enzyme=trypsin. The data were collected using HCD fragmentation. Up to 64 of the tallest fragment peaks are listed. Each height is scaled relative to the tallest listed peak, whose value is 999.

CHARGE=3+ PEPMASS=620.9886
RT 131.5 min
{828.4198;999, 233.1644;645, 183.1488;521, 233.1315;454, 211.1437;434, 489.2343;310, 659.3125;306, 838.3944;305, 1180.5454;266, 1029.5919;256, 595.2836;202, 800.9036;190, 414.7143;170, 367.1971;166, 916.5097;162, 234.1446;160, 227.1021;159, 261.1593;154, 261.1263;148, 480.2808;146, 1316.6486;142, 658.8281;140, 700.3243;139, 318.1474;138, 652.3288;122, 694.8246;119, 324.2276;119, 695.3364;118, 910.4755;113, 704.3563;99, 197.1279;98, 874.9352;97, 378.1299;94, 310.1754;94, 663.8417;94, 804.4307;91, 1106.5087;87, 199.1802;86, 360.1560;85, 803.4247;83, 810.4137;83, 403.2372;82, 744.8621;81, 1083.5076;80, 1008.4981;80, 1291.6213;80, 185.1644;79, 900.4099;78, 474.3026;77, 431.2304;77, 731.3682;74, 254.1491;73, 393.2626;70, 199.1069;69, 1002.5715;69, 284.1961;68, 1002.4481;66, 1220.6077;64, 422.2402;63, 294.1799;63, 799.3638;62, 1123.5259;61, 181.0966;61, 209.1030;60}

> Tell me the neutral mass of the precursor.
1859.944 Da; that is (m/z − 1.00728) times 3.

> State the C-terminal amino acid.
That is lysine (K).

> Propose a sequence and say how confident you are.
LFLVAHGDGLGEGDLGYK (0.99)

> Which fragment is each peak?
mz,ion
233.1644,a2
659.3125,y13^2
838.3944,y8
1180.5454,y12
800.9036,y16^2
367.1971,y3
261.1593,b2
480.2808,y4
652.3288,y6
694.8246,y14^2
910.4755,b9
310.1754,y2
1106.5087,y11-17
1008.4981,y10
284.1961,int(LVA)
1123.5259,y11
Apparently also in the isolation window: M[Oxidation]IGLIPLYDPPREDSK (3+, m/z 620.66): y2 234.1446, b2 261.1263, b3 318.1474, b4 431.2304, y6 731.3682, y7 828.4198, y11 1316.6486